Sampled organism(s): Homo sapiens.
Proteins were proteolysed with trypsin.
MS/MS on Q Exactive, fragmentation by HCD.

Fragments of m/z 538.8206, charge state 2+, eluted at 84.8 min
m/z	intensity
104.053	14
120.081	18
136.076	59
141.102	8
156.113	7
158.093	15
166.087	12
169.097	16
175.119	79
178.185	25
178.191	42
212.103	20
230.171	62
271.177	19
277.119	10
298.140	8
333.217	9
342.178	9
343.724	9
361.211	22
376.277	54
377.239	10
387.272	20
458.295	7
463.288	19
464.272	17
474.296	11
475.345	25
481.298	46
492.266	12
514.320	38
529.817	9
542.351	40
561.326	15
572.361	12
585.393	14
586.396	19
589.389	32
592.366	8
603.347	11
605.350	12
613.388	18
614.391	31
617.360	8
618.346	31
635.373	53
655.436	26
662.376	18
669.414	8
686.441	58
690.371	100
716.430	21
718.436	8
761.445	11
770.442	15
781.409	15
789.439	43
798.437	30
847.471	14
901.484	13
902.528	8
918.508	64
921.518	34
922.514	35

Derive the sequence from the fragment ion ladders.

In neutral form, the 2+ precursor at m/z 538.8206 has a mass of 1075.627 Da.

y ladder as read from the C-terminus, with water plus a proton (19.018) as the base:
y1 175.119: +156.101 = R
y3 387.272: +212.153 = a mass that would fit L/I + V
y5 603.347: +216.075 = a mass that would fit D + T, or E + S
y6 716.430: +113.083 = L/I
Intact peptide (MH+) less the final y ion: 360.20 = M with the terminal +229.16

Here is the b series, read from the N-terminus and starting from a proton (1.007):
b1 361.211: +360.204 = M with the terminal +229.16
b2 474.296: +113.085 = L/I
b3 561.326: +87.030 = S
b4 690.371: +129.045 = E
b5 789.439: +99.068 = V
b6 902.528: +113.089 = L/I
Gap from the last b ion to MH+ - H2O: 156.10 = R

With a calculated mass of 1075.626 Da, [TMT6plex]-MLSEVLR is the matched peptide. Caveat: nothing in these steps tells L from I.

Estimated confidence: 98%
Peak identities: 104.053 [Imm-M], 158.093 [y1-NH3], 175.119 [y1], 230.171 [intact tag], 271.177 [y2-NH3], 333.217 [a1], 361.211 [b1], 387.272 [y3], 474.296 [b2], 529.817 [parent-H2O^2+], 561.326 [b3], 603.347 [y5], 662.376 [a4], 690.371 [b4], 716.430 [y6], 761.445 [a5], 789.439 [b5], 902.528 [b6]